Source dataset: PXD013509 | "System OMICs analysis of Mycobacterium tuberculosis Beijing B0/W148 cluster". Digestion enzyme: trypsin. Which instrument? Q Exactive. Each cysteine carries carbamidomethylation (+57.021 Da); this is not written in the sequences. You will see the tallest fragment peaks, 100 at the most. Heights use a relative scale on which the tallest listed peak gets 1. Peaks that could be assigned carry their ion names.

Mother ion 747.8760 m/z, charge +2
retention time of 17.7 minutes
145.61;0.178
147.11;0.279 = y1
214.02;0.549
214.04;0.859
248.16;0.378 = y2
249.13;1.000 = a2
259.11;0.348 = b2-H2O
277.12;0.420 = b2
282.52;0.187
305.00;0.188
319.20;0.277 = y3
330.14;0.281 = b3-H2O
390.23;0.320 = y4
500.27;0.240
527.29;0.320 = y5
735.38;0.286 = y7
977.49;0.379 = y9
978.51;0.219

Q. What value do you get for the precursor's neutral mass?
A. 1493.737 Da. Working: subtract the proton mass 1.00728 from the m/z, then multiply by 2.

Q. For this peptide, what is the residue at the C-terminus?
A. Lysine, symbol K.

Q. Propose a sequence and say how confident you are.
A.
  EFAGLNQHAHAATK [firm]

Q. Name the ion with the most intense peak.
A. m/z 249.13 is a2: the first 2 residues (EF), charge 1+, minus CO.

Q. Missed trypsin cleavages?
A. No missed sites.